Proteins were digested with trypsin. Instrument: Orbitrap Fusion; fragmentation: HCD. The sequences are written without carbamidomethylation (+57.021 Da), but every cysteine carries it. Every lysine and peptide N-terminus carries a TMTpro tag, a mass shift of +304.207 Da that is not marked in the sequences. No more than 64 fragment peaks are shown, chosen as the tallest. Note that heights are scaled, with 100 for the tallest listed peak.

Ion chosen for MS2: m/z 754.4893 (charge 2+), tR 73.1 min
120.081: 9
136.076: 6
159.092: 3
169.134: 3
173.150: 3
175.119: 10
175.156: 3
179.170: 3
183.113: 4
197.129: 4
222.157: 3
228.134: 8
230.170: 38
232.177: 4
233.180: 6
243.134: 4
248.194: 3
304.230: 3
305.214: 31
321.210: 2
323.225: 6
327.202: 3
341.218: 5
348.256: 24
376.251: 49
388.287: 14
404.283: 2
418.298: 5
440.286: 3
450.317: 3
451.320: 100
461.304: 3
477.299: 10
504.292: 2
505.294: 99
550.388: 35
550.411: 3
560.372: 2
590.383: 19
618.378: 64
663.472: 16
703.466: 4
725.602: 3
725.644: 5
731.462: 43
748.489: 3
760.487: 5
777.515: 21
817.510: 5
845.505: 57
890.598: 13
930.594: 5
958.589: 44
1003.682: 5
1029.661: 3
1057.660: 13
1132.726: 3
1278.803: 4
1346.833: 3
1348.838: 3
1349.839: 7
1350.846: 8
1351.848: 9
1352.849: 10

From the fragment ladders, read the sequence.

The neutral mass calculated from the precursor m/z 754.4893 and charge 2+ is 1506.964 Da.

The y ions, taken from the C-terminus, build up from water plus a proton (19.018):
y1 451.320: +432.302 = K(+304.21)
y2 550.388: +99.068 = V
y3 663.472: +113.084 = L/I
y4 777.515: +114.043 = N
y5 890.598: +113.083 = L/I
y6 1003.682: +113.084 = L/I
y7 1132.726: +129.044 = E
Gap from the last y ion to MH+: 375.25 = A with the terminal +304.21

Series: b; read from: N-terminus; start: a proton (1.007):
b1 376.251: +375.244 = A with the terminal +304.21
b2 505.294: +129.043 = E
b3 618.378: +113.084 = L/I
b4 731.462: +113.084 = L/I
b5 845.505: +114.043 = N
b6 958.589: +113.084 = L/I
b7 1057.660: +99.071 = V
Delta mass, final b ion to full peptide (MH+ minus water): 432.30 = K(+304.21)

AEILNLVK matches; calculated mass 1506.963 Da. Telling L from I takes more than these masses.

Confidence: 99%
Peak assignments: 451.320 y_1; 550.388 y_2; 663.472 y_3; 777.515 y_4; 890.598 y_5; 1003.682 y_6; 1132.726 y_7; 376.251 b_1; 505.294 b_2; 618.378 b_3; 731.462 b_4; 845.505 b_5; 958.589 b_6; 1057.660 b_7; 760.487 y_4-17; 348.256 a_1; 477.299 a_2; 590.383 a_3; 703.466 a_4; 817.510 a_5; 930.594 a_6; 1029.661 a_7; 228.134 int. LN; 243.134 int. EI; 327.202 int. NLV; 341.218 int. ILN; 440.286 int. LNLV; 305.214 tag ion